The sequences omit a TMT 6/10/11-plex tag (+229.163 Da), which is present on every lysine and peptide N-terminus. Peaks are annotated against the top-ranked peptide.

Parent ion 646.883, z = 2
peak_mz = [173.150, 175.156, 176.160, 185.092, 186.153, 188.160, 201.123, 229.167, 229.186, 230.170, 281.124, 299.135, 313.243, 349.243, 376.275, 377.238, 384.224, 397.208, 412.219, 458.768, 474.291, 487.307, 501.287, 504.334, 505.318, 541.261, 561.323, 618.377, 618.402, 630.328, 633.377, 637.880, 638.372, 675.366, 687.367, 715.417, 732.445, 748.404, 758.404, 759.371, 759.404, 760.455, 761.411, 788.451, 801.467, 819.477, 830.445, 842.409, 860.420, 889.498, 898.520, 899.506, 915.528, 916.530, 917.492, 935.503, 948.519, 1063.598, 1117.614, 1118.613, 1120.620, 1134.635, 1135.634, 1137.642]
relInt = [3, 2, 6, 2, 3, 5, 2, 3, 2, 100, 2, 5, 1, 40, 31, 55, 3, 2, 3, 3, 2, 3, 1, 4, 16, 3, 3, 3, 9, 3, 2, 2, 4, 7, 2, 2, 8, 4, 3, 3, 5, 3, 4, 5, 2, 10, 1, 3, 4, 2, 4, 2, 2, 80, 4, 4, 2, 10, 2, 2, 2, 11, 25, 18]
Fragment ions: 230.170 [tag ion], 916.530 [y6+], 377.238 [b1+], 349.243 [a1+], 376.275 [y1+], 505.318 [y2+], 819.477 [y5+], 618.402 [y3+], 732.445 [y4+], 675.366 [b4+], 299.135 [int(PSN)], 788.451 [b5+], 898.520 [y6-H2O+], 638.372 [parent-NH3++], 917.492 [b6+], 458.768 [y6++], 541.261 [int(PSNLE)], 760.455 [a5+], 412.219 [int(PSNL)], 487.307 [y2-H2O+], 561.323 [b3+], 637.880 [parent-H2O++], 899.506 [y6-NH3+], 474.291 [b2+], 715.417 [y4-NH3+], 889.498 [a6+], 801.467 [y5-H2O+], 281.124 [int(PSN-H2O)], 185.092 [int(PS)]
Rank 1: FPSNLEK
Posterior probability: 99%
Chemical formula: C54[13C]8H99N11[15N]2O16; Matched intensity: 73%; Cleavages seen: 6 of 6; Stretches of unproven order: none

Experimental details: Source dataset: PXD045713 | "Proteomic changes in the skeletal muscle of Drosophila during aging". The material is from Drosophila melanogaster. Sample details: run type: fraction series; strain: w1118; material: thorax (skeletal muscle), male; mixed conditions: age 1 week and 8 weeks; fraction: 1. The digest was prepared with trypsin. How were the spectra acquired? On Orbitrap Fusion, using HCD.